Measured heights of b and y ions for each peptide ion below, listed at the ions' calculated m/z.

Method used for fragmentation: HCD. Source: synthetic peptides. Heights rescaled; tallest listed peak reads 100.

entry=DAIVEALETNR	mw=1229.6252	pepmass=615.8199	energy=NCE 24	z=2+
mass|Abund|assignment
175.119|2|y1
187.071|19|b2
289.162|6|y2
300.155|91|b3
390.210|17|y3
399.224|27|b4
416.712|1|y7 2+
466.246|10|y8 2+
519.252|35|y4
522.788|9|y9 2+
528.266|12|b5
558.306|1|y10 2+
599.304|18|b6
632.336|36|y5
703.373|55|y6
712.388|7|b7
832.416|100|y7
841.430|3|b8
931.484|93|y8
942.478|1|b9
1044.568|4|y9

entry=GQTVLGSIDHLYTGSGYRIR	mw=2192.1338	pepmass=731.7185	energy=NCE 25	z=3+
mass|Abund|assignment
186.087|28|b2
287.135|22|b3
386.203|12|b4
499.287|4|b5
661.852|15|y11 2+
719.365|8|y12 2+
775.907|7|y13 2+
819.423|15|y14 2+
847.934|100|y15 2+
904.476|98|y16 2+
954.010|31|y17 2+
1004.534|46|y18 2+

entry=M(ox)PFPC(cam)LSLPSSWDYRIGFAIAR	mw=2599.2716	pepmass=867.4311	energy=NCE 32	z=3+
mass|Abund|assignment
175.119|8|y1
245.095|28|b2
246.156|1|y2
392.164|36|b3
430.277|1|y4
489.217|1|b4
533.811|40|y9 2+
591.325|1|y10 2+
634.367|3|y6
727.881|1|y12 2+
747.451|3|y7
762.331|1|b6
771.397|3|y13 2+
819.923|52|y14 2+
876.465|14|y15 2+
919.981|39|y16 2+
962.447|1|b8
976.523|20|y17 2+
1056.538|17|y18 2+
1066.616|10|y9
1105.065|100|y19 2+
1178.599|12|y20 2+
1227.125|4|y21 2+

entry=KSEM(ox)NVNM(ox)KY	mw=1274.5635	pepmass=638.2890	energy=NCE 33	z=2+
mass|Abund|assignment
310.176|100|y2
457.212|46|y3
483.705|26|b8 2+
547.752|24|b9 2+
571.254|49|y4
705.324|72|b6
819.367|99|b7
931.401|22|y7
966.402|78|b8
1147.476|28|y9

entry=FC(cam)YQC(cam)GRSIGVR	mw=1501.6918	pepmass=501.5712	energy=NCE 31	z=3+
mass|Abund|assignment
166.108|2|y3 2+
175.119|5|y1
274.187|1|y2
308.106|9|b2
331.209|2|y3
344.217|1|y6 2+
372.727|3|y7 2+
444.293|1|y4
452.743|8|y8 2+
471.170|1|b3
516.772|19|y9 2+
531.325|2|y5
598.304|100|y10 2+
678.319|50|y11 2+

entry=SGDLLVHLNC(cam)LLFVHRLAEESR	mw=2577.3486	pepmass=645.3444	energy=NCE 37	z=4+
mass|Abund|assignment
145.061|30|b2
175.119|26|y1
260.088|60|b3
262.151|40|y2
373.172|13|b4
391.194|11|y3
430.733|6|y7 2+
499.262|16|y8 2+
520.236|4|y4
548.797|25|y9 2+
591.273|7|y5
622.331|68|y10 2+
665.351|65|y16 3+
678.873|71|y11 2+
698.374|16|y17 3+
704.357|14|y6
722.383|6|b7
735.415|25|y12 2+
815.430|27|y13 2+
831.113|6|y21 3+
835.467|7|b8
872.452|92|y14 2+
928.994|100|y15 2+
949.510|9|b9
997.517|76|y8
997.523|76|y16 2+
1047.057|26|y17 2+
1103.599|8|y18 2+
1109.541|6|b10

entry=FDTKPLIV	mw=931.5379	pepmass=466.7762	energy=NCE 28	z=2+
mass|Abund|assignment
118.086|70|y1
231.170|21|y2
263.103|42|b2
351.695|5|b6 2+
364.150|7|b3
441.307|37|y4
492.245|6|b4
569.402|9|y5
589.298|3|b5
670.450|39|y6
702.382|100|b6
785.477|34|y7
815.466|52|b7

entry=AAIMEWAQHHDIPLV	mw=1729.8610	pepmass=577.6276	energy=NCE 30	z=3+
mass|Abund|assignment
118.086|47|y1
143.081|15|b2
231.170|8|y2
256.166|18|b3
328.223|38|y3
387.206|4|b4
516.249|4|b5
588.274|2|b10 2+
645.788|99|b11 2+
672.838|2|y11 2+
702.328|100|b6
702.330|100|b12 2+
738.359|6|y12 2+
750.856|22|b13 2+
773.365|2|b7
794.901|8|y13 2+
807.398|11|b14 2+
1403.652|3|b12

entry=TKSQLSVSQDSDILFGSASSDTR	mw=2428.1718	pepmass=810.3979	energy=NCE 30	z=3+
mass|Abund|assignment
175.119|11|y1
230.150|6|b2
276.167|39|y2
464.212|5|y9 2+
478.226|9|y4
558.325|12|b5
565.258|27|y5
636.295|24|y6
638.804|18|b12 2+
695.346|9|b13 2+
723.327|27|y7
744.425|13|b7
780.348|100|y8
927.417|88|y9
1040.501|31|y10
1074.543|5|b10
1276.602|14|b12
1389.686|8|b13

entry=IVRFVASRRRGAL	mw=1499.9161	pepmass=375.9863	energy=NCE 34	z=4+
mass|Abund|assignment
132.102|11|y1
213.160|2|b2
364.736|1|y6 2+
369.261|4|b3
378.228|2|y10 3+
408.252|3|y7 2+
416.262|8|y4
430.262|13|y11 3+
433.602|2|b11 3+
443.770|11|y8 2+
457.281|20|b12 3+
463.285|100|y12 3+
493.304|4|y9 2+
566.839|11|y10 2+

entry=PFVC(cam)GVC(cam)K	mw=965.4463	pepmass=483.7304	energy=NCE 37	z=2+
mass|Abund|assignment
147.113|37|y1
245.128|56|b2
307.143|100|y2
406.212|5|y3
463.233|31|y4
561.249|5|b5
623.264|61|y5
722.332|44|y6
869.401|33|y7

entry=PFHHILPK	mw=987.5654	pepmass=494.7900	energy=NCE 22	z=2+
mass|Abund|assignment
147.113|11|y1
244.166|100|y2
245.128|24|b2
357.250|18|y3
372.729|48|y6 2+
382.187|15|b3
421.737|7|b7 2+
446.264|20|y7 2+
470.334|9|y4
519.246|14|b4
607.393|19|y5
632.330|23|b5
744.452|38|y6
745.414|75|b6
891.520|8|y7

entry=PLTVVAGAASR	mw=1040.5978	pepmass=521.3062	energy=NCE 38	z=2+
mass|Abund|assignment
175.119|22|y1
211.144|53|b2
262.151|3|y2
312.192|46|b3
333.188|4|y3
404.225|4|y4
411.260|11|b4
461.247|36|y5
510.329|1|b5
532.284|73|y6
581.366|1|b6
631.352|85|y7
730.421|40|y8
831.468|100|y9
944.552|23|y10

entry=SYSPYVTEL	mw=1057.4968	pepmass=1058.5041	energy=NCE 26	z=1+
mass|Abund|assignment
598.251|21|b5
697.319|56|b6
721.377|100|y6
798.367|19|b7
808.409|23|y7
927.409|15|b8